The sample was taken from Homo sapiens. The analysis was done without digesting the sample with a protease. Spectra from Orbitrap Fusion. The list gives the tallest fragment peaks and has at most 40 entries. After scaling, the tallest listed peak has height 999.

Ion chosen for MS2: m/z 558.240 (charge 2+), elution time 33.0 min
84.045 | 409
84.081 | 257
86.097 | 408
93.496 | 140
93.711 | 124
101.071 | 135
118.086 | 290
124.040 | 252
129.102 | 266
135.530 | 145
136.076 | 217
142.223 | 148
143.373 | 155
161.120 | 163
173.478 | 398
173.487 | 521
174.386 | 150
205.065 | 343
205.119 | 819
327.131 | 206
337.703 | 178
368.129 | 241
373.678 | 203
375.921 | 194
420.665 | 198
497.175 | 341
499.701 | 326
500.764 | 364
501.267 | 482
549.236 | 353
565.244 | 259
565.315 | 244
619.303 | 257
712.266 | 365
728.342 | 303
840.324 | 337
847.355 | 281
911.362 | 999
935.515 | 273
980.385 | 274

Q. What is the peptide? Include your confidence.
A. GM[Oxidation]YESQQASV
Reliability: secure, 99%

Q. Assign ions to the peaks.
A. b8 = 911.362, y2 = 205.119, imm E-18 = 84.045, b6 = 712.266, precursor-18^2 = 549.236, b2 = 205.065, b4 = 497.175, b7 = 840.324, y1 = 118.086, b9-18 = 980.385, y6 = 619.303, b3 = 368.129, imm Y = 136.076, imm Q = 101.071